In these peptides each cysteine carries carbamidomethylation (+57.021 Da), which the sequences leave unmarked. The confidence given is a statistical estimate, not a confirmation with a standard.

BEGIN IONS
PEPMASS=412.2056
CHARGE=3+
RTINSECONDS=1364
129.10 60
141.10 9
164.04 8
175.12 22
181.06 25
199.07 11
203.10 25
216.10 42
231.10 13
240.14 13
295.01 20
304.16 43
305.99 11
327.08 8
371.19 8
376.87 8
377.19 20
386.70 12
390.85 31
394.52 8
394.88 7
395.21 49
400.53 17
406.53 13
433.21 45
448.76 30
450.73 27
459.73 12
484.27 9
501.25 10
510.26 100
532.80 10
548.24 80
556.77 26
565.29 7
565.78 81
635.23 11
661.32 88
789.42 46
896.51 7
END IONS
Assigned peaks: 175.12 y1 +R, 304.16 y2 +E, 433.21 y3 +E, 548.24 y4 +D, 661.32 y5 +L, 789.42 y6 +K, 395.21 y6²⁺, 459.73 y7²⁺ +E, 510.26 y8²⁺ +T, 216.10 b2 +SQ, 386.70 y6-NH3²⁺, 450.73 y7-H2O²⁺, 501.25 y8-H2O²⁺, 565.29 y9-H2O²⁺, 565.78 y9-NH3²⁺, 199.07 b2-NH3, 406.53 precursor-NH3³⁺, 203.10 TE-CO internal, 231.10 TE internal
Rank 1: SQTEKLDEER
Assignment confidence: 99%
Chemical formula: C49H83N15O22; Precursor neutral mass: 1233.595 Da

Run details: In terms of species, the sample is from Homo sapiens. Proteolysis: trypsin. Fragmentation used: HCD.